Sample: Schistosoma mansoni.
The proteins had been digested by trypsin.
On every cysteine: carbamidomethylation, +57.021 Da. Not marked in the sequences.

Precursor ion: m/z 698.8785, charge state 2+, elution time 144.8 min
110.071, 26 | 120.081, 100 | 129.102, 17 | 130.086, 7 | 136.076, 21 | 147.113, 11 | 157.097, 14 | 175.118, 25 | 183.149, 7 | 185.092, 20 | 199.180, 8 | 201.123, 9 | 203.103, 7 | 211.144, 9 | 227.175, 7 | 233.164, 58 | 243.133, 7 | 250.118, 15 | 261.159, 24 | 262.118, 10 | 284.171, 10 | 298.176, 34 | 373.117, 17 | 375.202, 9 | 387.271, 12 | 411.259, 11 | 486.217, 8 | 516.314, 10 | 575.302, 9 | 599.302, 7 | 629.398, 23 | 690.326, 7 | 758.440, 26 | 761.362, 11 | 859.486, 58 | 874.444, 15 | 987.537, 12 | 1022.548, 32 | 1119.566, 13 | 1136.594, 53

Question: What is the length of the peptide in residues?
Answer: Its length is 11 residues.

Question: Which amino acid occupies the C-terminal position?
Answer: R, arginine.

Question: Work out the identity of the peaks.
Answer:
| m/z | ion |
|---|---|
| 175.118 | y1 |
| 387.271 | y3 |
| 516.314 | y4 |
| 629.398 | y5 |
| 758.440 | y6 |
| 859.486 | y7 |
| 1022.548 | y8 |
| 1136.594 | y9 |
| 261.159 | b2 |
| 375.202 | b3 |
| 1119.566 | y9-NH3 |
| 233.164 | a2 |
| 243.133 | internal-EL |
| 262.118 | internal-FN |
| 120.081 | Imm-F |
| 136.076 | Imm-Y |

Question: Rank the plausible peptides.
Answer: LFNYTELEVLR
How sure: 99%
Alternatives: nothing close
Probable co-eluting peptide: SPLIILADADIEK, charge 2, m/z 699.40; its peaks: y1 147.113, b2 185.092, b3 298.176, b4 411.259, y5 575.302, y6 690.326, y7 761.362, y8 874.444, y9 987.537